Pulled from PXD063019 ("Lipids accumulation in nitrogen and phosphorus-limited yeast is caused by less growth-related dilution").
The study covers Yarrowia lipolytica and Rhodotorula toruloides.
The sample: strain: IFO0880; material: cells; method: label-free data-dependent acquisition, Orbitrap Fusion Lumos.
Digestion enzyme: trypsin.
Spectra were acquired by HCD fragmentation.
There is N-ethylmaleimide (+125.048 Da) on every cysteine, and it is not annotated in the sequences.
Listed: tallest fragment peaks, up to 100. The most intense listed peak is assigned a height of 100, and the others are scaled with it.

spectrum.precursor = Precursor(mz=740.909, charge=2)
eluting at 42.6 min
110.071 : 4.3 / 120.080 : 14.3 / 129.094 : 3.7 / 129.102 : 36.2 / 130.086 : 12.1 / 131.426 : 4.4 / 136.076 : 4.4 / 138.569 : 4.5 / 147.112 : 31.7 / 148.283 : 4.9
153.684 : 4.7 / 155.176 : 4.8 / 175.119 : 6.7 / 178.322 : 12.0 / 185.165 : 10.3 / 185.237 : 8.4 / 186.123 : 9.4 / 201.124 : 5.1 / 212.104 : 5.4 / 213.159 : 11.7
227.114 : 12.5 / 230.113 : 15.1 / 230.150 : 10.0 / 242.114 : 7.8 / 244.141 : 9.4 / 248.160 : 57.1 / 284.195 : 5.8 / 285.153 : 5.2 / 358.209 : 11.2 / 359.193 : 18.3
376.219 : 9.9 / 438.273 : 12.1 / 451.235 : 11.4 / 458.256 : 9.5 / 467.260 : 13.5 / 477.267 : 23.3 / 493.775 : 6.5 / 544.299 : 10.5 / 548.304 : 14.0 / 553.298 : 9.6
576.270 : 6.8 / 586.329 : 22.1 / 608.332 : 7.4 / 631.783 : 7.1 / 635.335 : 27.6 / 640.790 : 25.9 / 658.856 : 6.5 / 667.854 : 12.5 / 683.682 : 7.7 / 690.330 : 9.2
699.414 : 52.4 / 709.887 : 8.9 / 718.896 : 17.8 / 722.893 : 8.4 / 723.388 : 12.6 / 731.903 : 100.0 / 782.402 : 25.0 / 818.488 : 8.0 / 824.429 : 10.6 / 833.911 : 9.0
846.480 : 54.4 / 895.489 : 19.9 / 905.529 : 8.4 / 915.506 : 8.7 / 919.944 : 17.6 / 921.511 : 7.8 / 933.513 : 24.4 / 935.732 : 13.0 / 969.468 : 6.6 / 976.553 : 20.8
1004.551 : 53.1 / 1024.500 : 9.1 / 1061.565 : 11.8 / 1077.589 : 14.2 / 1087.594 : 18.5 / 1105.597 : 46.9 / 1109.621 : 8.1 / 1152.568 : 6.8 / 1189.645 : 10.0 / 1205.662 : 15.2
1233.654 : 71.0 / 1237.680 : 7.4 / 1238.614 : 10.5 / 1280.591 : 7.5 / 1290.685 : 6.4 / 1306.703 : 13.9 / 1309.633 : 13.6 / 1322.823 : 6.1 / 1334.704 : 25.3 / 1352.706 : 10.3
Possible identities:
1. SRQTLLFSATQTK: 99%
Chemical formula: C64H109N19O21
Intensity explained: 70%
Bond coverage: 10 of 12
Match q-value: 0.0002
Measured neutral mass: 1479.803 Da
Order taken from the database: S1-R2, T4-L5
What each peak is:
| m/z | ion |
|---|---|
| 120.080 | F immonium |
| 129.102 | y1-H2O |
| 130.086 | y1-NH3 |
| 147.112 | y1 |
| 212.104 | QT-H2O internal |
| 227.114 | b2-NH3 |
| 230.113 | QT internal |
| 230.150 | y2-H2O |
| 244.141 | b2 |
| 248.160 | y2 |
| 358.209 | y3-H2O |
| 359.193 | y3-NH3 |
| 376.219 | y3 |
| 458.256 | b8-H2O++ |
| 467.260 | b8++ |
| 477.267 | y4 |
| 493.775 | b9-H2O++ |
| 544.299 | b10-H2O++ |
| 548.304 | y5 |
| 553.298 | b10++ |
| 586.329 | b5 |
| 608.332 | b11-H2O++ |
| 635.335 | y6 |
| 658.856 | b12-H2O++ |
| 667.854 | b12++ |
| 699.414 | b6 |
| 731.903 | precursor-H2O++ |
| 782.402 | y7 |
| 818.488 | a7 |
| 846.480 | b7 |
| 895.489 | y8 |
| 915.506 | b8-H2O |
| 933.513 | b8 |
| 976.553 | a9 |
| 1004.551 | b9 |
| 1087.594 | b10-H2O |
| 1105.597 | b10 |
| 1109.621 | y10 |
| 1205.662 | a11 |
| 1233.654 | b11 |
| 1237.680 | y11 |
| 1306.703 | a12 |
| 1334.704 | b12 |